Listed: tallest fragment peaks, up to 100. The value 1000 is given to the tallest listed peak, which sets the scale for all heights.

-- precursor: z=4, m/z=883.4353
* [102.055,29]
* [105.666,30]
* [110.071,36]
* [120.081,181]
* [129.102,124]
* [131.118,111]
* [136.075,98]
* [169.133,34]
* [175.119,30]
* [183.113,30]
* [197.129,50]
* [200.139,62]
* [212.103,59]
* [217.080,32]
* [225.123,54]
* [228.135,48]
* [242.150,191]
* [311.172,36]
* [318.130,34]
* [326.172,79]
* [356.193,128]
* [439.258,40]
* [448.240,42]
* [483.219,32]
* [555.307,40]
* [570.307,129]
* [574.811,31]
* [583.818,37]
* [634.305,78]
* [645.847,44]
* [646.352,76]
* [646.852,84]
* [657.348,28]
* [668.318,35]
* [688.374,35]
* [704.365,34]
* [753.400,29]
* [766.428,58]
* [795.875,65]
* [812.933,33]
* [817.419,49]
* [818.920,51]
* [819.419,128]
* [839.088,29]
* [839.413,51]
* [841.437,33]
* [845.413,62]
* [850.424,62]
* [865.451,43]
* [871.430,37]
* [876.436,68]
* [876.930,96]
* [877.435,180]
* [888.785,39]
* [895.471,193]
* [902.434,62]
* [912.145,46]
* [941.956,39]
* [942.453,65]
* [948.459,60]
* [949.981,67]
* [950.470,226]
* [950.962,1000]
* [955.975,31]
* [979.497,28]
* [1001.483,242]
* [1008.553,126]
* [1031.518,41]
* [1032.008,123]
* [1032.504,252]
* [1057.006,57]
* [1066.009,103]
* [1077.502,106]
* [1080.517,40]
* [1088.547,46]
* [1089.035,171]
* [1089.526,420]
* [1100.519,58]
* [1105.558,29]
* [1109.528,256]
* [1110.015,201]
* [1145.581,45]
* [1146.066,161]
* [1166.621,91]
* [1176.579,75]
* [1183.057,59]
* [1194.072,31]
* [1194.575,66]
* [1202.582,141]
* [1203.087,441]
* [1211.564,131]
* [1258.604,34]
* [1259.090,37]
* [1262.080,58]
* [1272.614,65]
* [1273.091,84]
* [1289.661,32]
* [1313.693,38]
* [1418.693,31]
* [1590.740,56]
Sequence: KVGPGMPVEITGFSETPNVGDELVEMENERAAK (high, 99%)
Mods: none
Share of listed intensity explained: 49%
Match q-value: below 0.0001
From protein: Translation initiation factor IF-2 (infB, B2UQQ3)
Position in protein: 413-445
Species: Akkermansia muciniphila
Annotated peaks: {"950.962": "y17²⁺", "1109.528": "y20²⁺", "1001.483": "y18²⁺", "895.471": "b9", "120.081": "imm(F)", "1211.564": "y22²⁺", "570.307": "b6", "1008.553": "b10", "129.102": "y1-H2O", "1077.502": "y9", "1066.009": "y19²⁺", "1166.621": "b12", "326.172": "internal PVE", "634.305": "y17³⁺", "1176.579": "y10", "795.875": "y14²⁺", "1272.614": "y11-NH3", "942.453": "y17-NH3²⁺", "200.139": "y2-H2O", "902.434": "y16²⁺", "845.413": "y15²⁺", "948.459": "y8", "1183.057": "y21²⁺", "212.103": "internal PN", "1100.519": "y20-H2O²⁺", "1262.080": "y23²⁺", "766.428": "b8", "1057.006": "b21²⁺", "1590.740": "y14", "197.129": "internal PV", "817.419": "y7", "448.240": "b9²⁺", "555.307": "b11²⁺", "439.258": "internal PVEI", "941.956": "y17-H2O²⁺", "1313.693": "b13", "583.818": "b12²⁺", "311.172": "internal PNV", "688.374": "y6", "318.130": "internal SET", "169.133": "internal PV-CO", "1289.661": "y11", "483.219": "internal PNVGD", "1418.693": "y12", "574.811": "b12-H2O²⁺", "183.113": "b4-NH3²⁺", "102.055": "imm(E)", "657.348": "b13²⁺"}

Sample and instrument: The biological source of the sample is Akkermansia muciniphila ATCC BAA-835. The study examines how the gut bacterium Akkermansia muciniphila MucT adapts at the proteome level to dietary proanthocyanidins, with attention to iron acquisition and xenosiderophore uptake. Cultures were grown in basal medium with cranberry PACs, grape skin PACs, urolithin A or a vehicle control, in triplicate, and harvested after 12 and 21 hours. Conditions of this sample: strain: MucT (ATCC BAA-835); material: cells; medium: basal medium; treatment: vehicle control; time: 21 h. Digested with trypsin. Acquired on Orbitrap Exploris 480 with HCD.